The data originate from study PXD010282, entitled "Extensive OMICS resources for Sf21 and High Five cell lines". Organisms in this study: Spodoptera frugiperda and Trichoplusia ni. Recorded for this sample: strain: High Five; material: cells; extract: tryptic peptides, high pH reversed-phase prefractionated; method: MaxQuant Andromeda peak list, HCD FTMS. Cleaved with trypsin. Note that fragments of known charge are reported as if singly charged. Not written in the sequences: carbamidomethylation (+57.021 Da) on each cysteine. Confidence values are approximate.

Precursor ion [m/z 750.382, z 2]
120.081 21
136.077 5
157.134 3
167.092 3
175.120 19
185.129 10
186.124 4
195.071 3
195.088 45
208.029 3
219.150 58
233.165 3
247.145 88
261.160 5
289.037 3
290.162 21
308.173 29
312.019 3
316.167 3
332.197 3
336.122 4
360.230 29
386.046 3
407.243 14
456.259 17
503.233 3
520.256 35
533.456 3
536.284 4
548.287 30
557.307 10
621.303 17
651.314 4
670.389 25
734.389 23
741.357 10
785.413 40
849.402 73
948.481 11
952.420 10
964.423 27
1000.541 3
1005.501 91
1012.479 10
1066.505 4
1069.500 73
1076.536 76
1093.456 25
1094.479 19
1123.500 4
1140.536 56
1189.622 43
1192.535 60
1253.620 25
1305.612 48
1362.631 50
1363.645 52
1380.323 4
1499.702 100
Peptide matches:
1. VFLAGYDLTPTM[Oxidation]R (very strong, 99%)
Bond coverage: 8 of 12
Neutral mass: 1498.749 Da
Order not shown by the fragments: V1-F2, Y6-D7, P10-M12
Ions assigned: 175.120 [y1]; 520.256 [y4]; 621.303 [y5]; 734.389 [y6]; 1012.479 [y8]; 1069.500 [y9]; 1140.536 [y10]; 1253.620 [y11]; 247.145 [b2]; 360.230 [b3]; 456.259 [y4-CH4SO]; 503.233 [y4-NH3]; 557.307 [y5-CH4SO]; 670.389 [y6-CH4SO]; 785.413 [y7-CH4SO]; 948.481 [y8-CH4SO]; 1005.501 [y9-CH4SO]; 1076.536 [y10-CH4SO]; 1123.500 [y10-NH3]; 1189.622 [y11-CH4SO]; 219.150 [a2]; 332.197 [internal FLA]; 336.122 [internal GYD]; 120.081 [immonium F]; 136.077 [immonium Y]